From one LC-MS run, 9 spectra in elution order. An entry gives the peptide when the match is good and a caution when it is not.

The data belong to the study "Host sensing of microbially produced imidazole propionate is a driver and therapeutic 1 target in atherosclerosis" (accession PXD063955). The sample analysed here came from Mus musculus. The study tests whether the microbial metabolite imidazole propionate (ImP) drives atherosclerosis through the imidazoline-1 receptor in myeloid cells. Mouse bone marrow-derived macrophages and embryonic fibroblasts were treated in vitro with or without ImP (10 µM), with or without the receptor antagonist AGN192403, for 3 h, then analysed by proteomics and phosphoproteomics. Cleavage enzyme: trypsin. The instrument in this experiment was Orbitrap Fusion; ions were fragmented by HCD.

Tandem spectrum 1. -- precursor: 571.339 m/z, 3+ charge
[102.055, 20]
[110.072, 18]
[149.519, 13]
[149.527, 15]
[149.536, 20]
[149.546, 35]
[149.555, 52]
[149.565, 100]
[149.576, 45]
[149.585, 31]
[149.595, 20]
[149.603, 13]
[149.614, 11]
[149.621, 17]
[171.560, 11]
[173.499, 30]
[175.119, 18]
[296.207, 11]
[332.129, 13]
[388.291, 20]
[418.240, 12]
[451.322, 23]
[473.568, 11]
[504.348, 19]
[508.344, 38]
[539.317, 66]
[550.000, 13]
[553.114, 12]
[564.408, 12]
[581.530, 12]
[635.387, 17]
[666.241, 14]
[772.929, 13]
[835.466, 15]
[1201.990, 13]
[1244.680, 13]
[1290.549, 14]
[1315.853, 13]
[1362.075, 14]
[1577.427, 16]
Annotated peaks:
y1 +K(+304.21)	451.322
y2 +G	508.344
y8^2	539.317
b2 +K(+304.21)A	504.348
b3 +M	635.387
b5 +EA	835.466
b5^2	418.240
b10-NH3	1244.680
int. AME	332.129
E immonium	102.055
Proposed sequence: K(+304.21)AMEAVAAQGK(+304.21)
ID confidence: medium
Neutral mass: 1710.995 Da

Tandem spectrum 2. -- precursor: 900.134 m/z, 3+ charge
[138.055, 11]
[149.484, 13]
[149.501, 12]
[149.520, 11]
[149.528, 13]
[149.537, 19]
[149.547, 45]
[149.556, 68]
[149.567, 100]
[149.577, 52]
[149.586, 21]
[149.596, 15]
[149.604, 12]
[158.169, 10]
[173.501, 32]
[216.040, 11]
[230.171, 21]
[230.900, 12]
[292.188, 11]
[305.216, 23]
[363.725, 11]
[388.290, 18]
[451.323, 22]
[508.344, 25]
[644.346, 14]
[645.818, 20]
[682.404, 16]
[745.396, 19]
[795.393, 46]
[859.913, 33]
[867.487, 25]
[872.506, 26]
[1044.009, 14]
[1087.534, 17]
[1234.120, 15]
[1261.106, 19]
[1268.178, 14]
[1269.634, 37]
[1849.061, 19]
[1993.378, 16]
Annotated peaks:
y1 +K(+304.21)	451.323
y2 +G	508.344
y4 +SS	682.404
y6 +AN	867.487
b8^2	645.818
b11^2 +LAD	795.393
b12^2 +E	859.913
b16-NH3^2	1044.009
intact tag	305.216
Proposed sequence: (+304.21)-QAQQ(+0.98)ERDELADEIANSSGK(+304.21)
ID confidence: low
Competing matches: (+304.21)-QAQ(+0.98)QERDELADEIANSSGK(+304.21) (very low); (+304.21)-Q(+0.98)AQQERDELADEIANSSGK(+304.21) (very low)
From protein: Myosin-9 (Myh9, Q8VDD5); Neutral mass: 2697.380 Da

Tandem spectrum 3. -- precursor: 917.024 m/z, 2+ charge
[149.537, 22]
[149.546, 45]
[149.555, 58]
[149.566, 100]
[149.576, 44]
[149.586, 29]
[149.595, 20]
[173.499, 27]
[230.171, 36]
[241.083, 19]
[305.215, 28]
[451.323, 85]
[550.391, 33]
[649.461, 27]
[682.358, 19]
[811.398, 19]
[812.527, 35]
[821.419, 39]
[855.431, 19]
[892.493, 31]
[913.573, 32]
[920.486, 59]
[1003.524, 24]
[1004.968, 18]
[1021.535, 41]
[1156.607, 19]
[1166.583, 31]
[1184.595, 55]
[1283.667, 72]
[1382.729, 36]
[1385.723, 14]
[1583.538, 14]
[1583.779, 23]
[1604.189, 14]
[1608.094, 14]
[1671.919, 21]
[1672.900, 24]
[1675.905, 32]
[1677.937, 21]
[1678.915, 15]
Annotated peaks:
y1 +K(+304.21)	451.323
y2 +V	550.391
y3 +V	649.461
y4 +Y	812.527
y5 +T	913.573
b4	821.419
b5 +V	920.486
b6 +T	1021.535
b7 +Y	1184.595
b8 +V	1283.667
b9 +V	1382.729
b6-H2O	1003.524
b7-H2O	1166.583
a5	892.493
a7	1156.607
intact tag	305.215
Proposed sequence: (+304.21)-QQYN(-17.03)VTYVVK(+304.21)
ID confidence: very low
Competing matches: (+304.21)-Q(-17.03)QYNVTYVVK(+304.21) (very low); (+304.21)-QQ(-17.03)YNVTYVVK(+304.21) (very low)
Neutral mass: 1832.033 Da

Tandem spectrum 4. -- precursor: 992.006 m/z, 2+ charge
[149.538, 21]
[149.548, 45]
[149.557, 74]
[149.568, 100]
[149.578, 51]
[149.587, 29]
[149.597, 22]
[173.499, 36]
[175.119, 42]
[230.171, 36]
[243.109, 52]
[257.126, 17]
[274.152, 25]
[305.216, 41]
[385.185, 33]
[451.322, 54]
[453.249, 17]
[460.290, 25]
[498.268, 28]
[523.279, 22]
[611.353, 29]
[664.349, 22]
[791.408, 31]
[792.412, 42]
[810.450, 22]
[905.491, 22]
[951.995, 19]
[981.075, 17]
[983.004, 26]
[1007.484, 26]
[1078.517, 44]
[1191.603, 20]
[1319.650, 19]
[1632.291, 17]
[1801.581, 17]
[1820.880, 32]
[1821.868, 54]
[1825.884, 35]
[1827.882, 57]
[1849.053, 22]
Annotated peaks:
y1 +R	175.119
y4 +LTA	460.290
y7 +MAE	791.408
y9 +SE	1007.484
y10 +A	1078.517
y11 +L	1191.603
y12 +Q	1319.650
b3 +(+304.21)-TQ(+0.98)E	664.349
b4 +Q	792.412
b5 +L	905.491
parent-H2O^2	983.004
intact tag	305.216
Proposed sequence: (+304.21)-TQ(+0.98)EQLASEMAELTAR
ID confidence: fairly high
Modified residues: a TMTpro tag on the N-terminus and deamidation on Q2; Monoisotopic mass: 1981.9951 Da; Bonds covered: 7 of 14; From protein: Moesin (Msn, P26041); Neutral mass: 1981.997 Da

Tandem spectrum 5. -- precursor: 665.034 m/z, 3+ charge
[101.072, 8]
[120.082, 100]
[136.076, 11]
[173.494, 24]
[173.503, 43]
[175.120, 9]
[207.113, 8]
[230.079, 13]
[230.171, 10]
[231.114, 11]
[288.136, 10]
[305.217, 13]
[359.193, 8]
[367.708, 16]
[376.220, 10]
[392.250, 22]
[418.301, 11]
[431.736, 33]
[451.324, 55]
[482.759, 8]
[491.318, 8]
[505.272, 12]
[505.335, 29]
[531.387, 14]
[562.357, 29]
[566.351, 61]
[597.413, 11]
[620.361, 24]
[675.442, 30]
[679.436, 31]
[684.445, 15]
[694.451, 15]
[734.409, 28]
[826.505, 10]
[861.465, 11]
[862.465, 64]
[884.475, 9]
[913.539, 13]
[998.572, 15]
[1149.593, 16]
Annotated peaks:
y1 +K(+304.21)	451.324
y2 +D	566.351
y3 +I	679.436
y4 +F	826.505
y5 +S	913.539
b1 +(+304.21)-S	392.250
b2 +L	505.335
b3 +N(+0.98)	620.361
b4 +N	734.409
b5 +Q	862.465
b8-H2O	1149.593
int. N(+0.98)N	230.079
Q immonium	101.072
F immonium	120.082
intact tag	305.217
Proposed sequence: (+304.21)-SLN(+0.98)NQFASFIDK(+304.21)
ID confidence: fairly high
Modified residues: a TMTpro tag on the N-terminus, deamidation on N3 and a TMTpro tag on K12; Monoisotopic mass: 1992.0813 Da; Bonds covered: 10 of 11; Neutral mass: 1992.080 Da

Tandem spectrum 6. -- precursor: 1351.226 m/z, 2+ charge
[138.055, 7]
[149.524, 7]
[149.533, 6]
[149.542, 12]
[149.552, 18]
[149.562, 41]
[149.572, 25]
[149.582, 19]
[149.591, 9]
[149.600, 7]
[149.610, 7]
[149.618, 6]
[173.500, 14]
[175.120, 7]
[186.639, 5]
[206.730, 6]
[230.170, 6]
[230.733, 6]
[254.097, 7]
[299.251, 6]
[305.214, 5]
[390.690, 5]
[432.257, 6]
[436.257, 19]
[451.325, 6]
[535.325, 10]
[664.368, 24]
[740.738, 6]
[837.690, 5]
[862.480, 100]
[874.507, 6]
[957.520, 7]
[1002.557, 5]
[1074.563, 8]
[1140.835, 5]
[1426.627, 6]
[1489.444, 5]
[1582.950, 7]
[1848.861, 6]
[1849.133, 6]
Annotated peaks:
y1 +R	175.120
y4 +TGV	432.257
y8	862.480
y10 +PD	1074.563
b1 +(+304.21)-M	436.257
b2 +V	535.325
b3 +E	664.368
b5 +PI	874.507
b6 +Q	1002.557
intact tag	305.214
Proposed sequence: (+304.21)-MVEPIQGEAGVIVPDPGYLTGVR
ID confidence: fairly high
Modified residues: a TMTpro tag on the N-terminus; Monoisotopic mass: 2700.4481 Da; Bonds covered: 9 of 22; From protein: Ornithine aminotransferase, mitochondrial (Oat, P29758); Neutral mass: 2700.437 Da; Termini: one end was not made by the enzyme

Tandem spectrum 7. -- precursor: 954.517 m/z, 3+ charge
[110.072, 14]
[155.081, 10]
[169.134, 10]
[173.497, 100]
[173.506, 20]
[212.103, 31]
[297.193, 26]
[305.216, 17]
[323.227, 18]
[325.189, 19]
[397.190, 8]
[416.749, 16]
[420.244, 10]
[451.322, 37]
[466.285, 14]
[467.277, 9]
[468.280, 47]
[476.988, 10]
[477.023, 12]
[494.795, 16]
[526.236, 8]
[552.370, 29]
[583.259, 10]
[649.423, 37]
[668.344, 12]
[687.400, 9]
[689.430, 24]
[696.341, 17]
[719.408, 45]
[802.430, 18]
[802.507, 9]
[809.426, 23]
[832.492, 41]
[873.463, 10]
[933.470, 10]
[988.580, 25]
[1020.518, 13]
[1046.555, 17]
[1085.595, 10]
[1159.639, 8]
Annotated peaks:
y1 +K(+304.21)	451.322
y2 +T	552.370
y3 +H	689.430
y4 +I	802.507
b1 +(+304.21)-D	420.244
b4 +GPL	687.400
b5 +N(+0.98)	802.430
b6 +M	933.470
b7 +I	1046.555
b8 +L	1159.639
H immonium	110.072
intact tag	305.216
Proposed sequence: (+304.21)-DGPLN(+0.98)MILDDGGDLTNLIHTK(+304.21)
ID confidence: high
Modified residues: a TMTpro tag on the N-terminus, deamidation on N5 and a TMTpro tag on K21; Monoisotopic mass: 2860.5138 Da; Bonds covered: 10 of 20; Neutral mass: 2860.529 Da

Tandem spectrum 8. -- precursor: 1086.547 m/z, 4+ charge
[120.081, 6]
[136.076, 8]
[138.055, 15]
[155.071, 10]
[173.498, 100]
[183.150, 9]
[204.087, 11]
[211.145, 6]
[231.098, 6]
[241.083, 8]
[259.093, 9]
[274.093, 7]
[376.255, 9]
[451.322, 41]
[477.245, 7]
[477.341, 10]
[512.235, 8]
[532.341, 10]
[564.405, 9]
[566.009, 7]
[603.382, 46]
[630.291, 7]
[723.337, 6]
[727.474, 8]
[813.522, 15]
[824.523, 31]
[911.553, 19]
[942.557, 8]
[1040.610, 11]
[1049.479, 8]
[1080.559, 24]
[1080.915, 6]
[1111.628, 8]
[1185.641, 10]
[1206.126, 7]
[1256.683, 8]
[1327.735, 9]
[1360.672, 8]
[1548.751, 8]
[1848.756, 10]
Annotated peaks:
y1 +K(+304.21)	451.322
y2 +I	564.405
y3 +Y	727.474
y4 +P	824.523
y5 +S	911.553
y6 +E	1040.610
y7 +A	1111.628
y16^2	1080.559
b2 +(+304.21)-QV	532.341
b3 +A	603.382
b5 +PL	813.522
b6 +E	942.557
b9 +N(+0.98)GA	1185.641
b10 +A	1256.683
b11 +A	1327.735
int. PL-CO	183.150
int. PL	211.145
int. EE-CO	231.098
int. EE-H2O	241.083
int. EE	259.093
int. PLEN(+0.98)G	512.235
Y immonium	136.076
Proposed sequence: (+304.21)-QVAPLEN(+0.98)GAAAEEEEEPIPPMSSYC(+57.02)LLAESPYIK(+304.21) picked at isotope +1
ID confidence: fairly high
Modified residues: a TMTpro tag on the N-terminus, deamidation on N7, carbamidomethylation on C25 and a TMTpro tag on K34; Monoisotopic mass: 4341.1570 Da; Bonds covered: 15 of 33; From protein: AP-3 complex subunit delta-1 (Ap3d1, O54774); Neutral mass: 4342.159 Da (M+1 peak)

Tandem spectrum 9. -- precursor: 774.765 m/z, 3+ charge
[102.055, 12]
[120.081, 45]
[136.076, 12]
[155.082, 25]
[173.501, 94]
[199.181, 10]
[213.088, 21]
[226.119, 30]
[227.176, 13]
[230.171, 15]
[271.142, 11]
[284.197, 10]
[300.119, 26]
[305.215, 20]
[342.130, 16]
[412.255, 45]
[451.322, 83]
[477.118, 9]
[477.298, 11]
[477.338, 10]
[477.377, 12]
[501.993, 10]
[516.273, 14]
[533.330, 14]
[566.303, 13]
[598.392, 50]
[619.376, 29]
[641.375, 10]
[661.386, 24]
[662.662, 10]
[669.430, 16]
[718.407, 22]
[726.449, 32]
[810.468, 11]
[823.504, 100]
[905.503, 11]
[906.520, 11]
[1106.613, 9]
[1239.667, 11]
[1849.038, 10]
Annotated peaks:
y1 +K(+304.21)	451.322
y2 +F	598.392
y3 +A	669.430
y4 +G	726.449
y5 +P	823.504
y5^2	412.255
b2 +II	227.176
b3 +G	284.197
b8	810.468
a2	199.181
int. PG	155.082
int. PGA	226.119
E immonium	102.055
F immonium	120.081
intact tag	305.215
Proposed sequence: IIGLDQVAGMSETALPGAFK(+304.21)
ID confidence: fairly high
Modified residues: a TMTpro tag on K20; Monoisotopic mass: 2321.2626 Da; Bonds covered: 8 of 19; From protein: Myosin-9 (Myh9, Q8VDD5); Neutral mass: 2321.273 Da